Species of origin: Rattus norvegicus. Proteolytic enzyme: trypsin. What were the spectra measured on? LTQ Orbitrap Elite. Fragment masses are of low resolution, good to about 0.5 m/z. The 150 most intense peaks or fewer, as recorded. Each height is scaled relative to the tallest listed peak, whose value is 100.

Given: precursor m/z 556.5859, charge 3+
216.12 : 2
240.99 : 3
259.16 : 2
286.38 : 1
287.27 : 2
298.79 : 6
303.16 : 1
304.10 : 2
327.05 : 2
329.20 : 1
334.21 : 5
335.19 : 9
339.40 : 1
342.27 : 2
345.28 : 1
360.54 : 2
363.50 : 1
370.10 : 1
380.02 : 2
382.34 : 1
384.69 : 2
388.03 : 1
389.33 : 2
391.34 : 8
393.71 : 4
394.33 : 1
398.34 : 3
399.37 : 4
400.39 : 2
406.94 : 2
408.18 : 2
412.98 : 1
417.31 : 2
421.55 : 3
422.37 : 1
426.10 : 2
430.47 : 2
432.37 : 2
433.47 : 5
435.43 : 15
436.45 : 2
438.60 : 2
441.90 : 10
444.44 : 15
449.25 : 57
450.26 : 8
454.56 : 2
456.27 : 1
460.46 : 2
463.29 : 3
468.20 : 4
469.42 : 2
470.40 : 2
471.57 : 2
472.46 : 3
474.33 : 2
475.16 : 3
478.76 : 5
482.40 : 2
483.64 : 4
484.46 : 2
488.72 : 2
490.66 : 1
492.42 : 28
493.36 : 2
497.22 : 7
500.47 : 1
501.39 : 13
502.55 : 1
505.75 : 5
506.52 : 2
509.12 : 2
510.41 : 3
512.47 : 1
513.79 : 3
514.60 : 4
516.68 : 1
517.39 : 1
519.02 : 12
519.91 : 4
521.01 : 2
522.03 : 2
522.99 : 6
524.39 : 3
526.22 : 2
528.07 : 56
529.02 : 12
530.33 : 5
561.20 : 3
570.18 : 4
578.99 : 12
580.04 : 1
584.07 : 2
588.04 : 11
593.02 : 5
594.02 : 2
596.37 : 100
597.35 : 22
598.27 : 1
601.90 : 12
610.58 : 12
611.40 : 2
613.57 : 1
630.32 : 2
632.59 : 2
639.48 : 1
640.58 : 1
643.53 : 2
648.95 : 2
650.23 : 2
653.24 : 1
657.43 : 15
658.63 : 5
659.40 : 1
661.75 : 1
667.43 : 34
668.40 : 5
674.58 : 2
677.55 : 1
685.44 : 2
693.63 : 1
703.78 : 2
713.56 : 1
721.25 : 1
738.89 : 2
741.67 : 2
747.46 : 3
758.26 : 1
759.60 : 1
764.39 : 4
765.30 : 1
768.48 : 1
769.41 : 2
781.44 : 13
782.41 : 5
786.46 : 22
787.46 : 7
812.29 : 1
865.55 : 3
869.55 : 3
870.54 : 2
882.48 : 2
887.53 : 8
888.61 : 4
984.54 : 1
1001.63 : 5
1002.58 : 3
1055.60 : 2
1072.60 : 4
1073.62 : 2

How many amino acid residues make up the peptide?
13 residues in total.

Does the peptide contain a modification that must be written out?
Yes. What should be reported: carbamidomethylation on C12.

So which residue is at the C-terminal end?
Residue: arginine (R).

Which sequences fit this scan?
* RELEEETNAFNC[Carbamidomethyl]R, 99%

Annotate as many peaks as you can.
335.19 (y2), 449.25 (y3), 596.37 (y4), 667.43 (y5), 781.44 (y6), 391.34 (y6^2+), 441.90 (y7^2+), 399.37 (b3), 657.43 (b5), 786.46 (b6), 887.53 (b7), 444.44 (b7^2+), 1001.63 (b8), 501.39 (b8^2+), 1072.60 (b9), 610.58 (b10^2+), 435.43 (b7-18^2+), 492.42 (b8-18^2+), 528.07 (b9-18^2+), 400.39 (b3 isotope), 450.26 (y3 isotope), 597.35 (y4 isotope), 668.40 (y5 isotope), 782.41 (y6 isotope), 787.46 (b6 isotope), 888.61 (b7 isotope), 1002.58 (b8 isotope), 1073.62 (b9 isotope)

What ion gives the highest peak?
m/z 596.37 is assigned as y4, that is, the last 4 residues (FNCR), charge 1+.